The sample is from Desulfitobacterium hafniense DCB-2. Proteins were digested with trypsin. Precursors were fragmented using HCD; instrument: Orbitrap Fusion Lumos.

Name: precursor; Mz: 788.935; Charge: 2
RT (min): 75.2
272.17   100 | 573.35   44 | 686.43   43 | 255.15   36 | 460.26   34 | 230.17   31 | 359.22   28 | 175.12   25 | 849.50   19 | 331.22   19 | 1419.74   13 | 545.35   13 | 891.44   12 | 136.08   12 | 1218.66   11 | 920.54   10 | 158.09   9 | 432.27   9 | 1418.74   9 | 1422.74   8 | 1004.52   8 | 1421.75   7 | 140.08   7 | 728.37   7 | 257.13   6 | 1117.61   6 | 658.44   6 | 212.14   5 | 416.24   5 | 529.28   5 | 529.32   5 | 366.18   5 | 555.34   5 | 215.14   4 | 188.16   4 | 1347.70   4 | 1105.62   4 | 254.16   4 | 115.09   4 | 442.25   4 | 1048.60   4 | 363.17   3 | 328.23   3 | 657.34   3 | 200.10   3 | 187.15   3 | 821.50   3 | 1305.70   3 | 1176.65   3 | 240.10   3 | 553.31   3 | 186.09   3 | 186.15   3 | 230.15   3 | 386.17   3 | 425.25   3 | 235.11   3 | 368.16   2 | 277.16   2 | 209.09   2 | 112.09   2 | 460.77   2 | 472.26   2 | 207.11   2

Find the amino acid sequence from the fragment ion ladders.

A neutral mass of 1575.855 Da follows from the precursor at m/z 788.935 with charge 2+.

Stepping through the y ions from the C-terminus, beginning from water plus a proton (19.018):
y1 175.12: +156.10 = R
y2 272.17: +97.05 = P
y4 472.26: +200.09 = maybe A + E; order not shown
y5 529.28: +57.02 = G
y6 657.34: +128.06 = Q
y7 728.37: +71.03 = A
y8 891.44: +163.07 = Y
y9 1004.52: +113.08 = L/I
y10 1117.61: +113.09 = L/I
y11 1218.66: +101.05 = T
Delta (MH+ - last y): 358.20 = E with the terminal +229.16

b series from the N-terminal end, starting value H+ (1.007):
b1 359.22: +358.21 = E with the terminal +229.16
b2 460.26: +101.04 = T
b3 573.35: +113.09 = L/I
b4 686.43: +113.08 = L/I
b5 849.50: +163.07 = Y
b6 920.54: +71.04 = A
b7 1048.60: +128.06 = Q
b8 1105.62: +57.02 = G
b9 1176.65: +71.03 = A
b10 1305.70: +129.05 = E
Taking water and the last b ion from MH+ leaves 253.15 = maybe P + R; order not shown

We match the spectrum to [TMT6plex]-ETLIYAQGAEPR, calculated mass 1575.846 Da. The ladders do not distinguish L from I.

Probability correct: 99%
Annotation:
112.09  imm. R-NH3
136.08  imm. Y
158.09  y1-NH3
175.12  y1
186.09  internal-QG
187.15  internal-TL-CO
200.10  internal-AQ
207.11  internal-YA-CO
215.14  internal-TL
230.17  tag ion
235.11  internal-YA
254.16  y2-H2O
255.15  y2-NH3
257.13  internal-AQG
272.17  y2
277.16  internal-IY
328.23  internal-TLI
331.22  a1
359.22  b1
363.17  internal-YAQ
386.17  internal-QGAE
432.27  a2
442.25  b2-H2O
460.26  b2
472.26  y4
529.28  y5
545.35  a3
555.34  b3-H2O
573.35  b3
657.34  y6
658.44  a4
686.43  b4
728.37  y7
821.50  a5
849.50  b5
891.44  y8
920.54  b6
1004.52  y9
1048.60  b7
1105.62  b8
1117.61  y10
1176.65  b9
1218.66  y11
1305.70  b10